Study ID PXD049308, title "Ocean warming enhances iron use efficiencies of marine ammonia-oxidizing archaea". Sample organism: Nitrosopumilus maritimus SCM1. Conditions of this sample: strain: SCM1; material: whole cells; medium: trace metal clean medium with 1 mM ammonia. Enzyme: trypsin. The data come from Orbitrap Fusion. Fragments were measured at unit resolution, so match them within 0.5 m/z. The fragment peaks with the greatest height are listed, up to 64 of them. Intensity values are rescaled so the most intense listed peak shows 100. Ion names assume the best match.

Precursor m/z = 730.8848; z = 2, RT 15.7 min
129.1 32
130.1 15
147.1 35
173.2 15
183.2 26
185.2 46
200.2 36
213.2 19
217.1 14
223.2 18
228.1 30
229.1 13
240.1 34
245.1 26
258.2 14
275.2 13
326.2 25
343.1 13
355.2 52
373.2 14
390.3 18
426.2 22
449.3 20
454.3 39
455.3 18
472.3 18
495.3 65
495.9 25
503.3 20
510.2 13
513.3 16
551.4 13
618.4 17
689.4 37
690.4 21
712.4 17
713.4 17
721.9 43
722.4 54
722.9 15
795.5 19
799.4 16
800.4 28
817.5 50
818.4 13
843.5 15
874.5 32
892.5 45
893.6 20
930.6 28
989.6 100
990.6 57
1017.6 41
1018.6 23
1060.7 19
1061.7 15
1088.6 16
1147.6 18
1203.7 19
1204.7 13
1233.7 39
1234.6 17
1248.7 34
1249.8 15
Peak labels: 147.1 y1, 795.5 y7, 892.5 y8, 989.6 y9, 495.3 y9^2, 1233.7 y11, 228.1 b2, 343.1 b3, 472.3 b4, 129.1 y1-18, 373.2 y3-18, 326.2 b3-17, 454.3 b4-18, 200.2 a2, 721.9 parent-18^2, 893.6 y8+i, 990.6 y9+i, 1234.6 y11+i
Best match: QVDEPPPHVALMK (confidence 0.99)
Precursor error: +3.9 ppm | Explained intensity: 38% | Bonds covered: 6 of 12 | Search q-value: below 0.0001 | Protein: Threonine--tRNA ligase (thrS, A9A2B1) | Position in protein: 196-208